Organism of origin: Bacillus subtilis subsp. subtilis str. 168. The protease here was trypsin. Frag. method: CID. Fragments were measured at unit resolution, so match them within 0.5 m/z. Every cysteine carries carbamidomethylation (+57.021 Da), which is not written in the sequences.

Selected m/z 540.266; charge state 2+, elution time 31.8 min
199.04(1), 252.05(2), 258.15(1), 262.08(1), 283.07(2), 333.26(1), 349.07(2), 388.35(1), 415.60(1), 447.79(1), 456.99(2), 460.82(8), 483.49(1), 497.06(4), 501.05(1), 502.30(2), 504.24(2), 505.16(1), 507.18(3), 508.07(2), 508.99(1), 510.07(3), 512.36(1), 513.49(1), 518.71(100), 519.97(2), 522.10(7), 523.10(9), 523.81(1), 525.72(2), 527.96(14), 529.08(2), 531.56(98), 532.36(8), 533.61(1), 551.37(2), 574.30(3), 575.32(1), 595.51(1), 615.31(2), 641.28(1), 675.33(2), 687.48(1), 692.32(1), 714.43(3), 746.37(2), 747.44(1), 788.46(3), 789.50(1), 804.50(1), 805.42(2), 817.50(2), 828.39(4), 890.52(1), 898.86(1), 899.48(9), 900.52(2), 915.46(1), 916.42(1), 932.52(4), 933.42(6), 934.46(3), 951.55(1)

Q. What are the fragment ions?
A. 714.43 -> y5, 828.39 -> y6, 899.48 -> y7, 933.42 -> b7, 788.46 -> b6-NH3, 531.56 -> precursor-H2O++, 789.50 -> b6-NH3 13C, 900.52 -> y7 13C, 934.46 -> b7 13C

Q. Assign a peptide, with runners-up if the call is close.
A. (+43.01)-HANYYLQK (90%)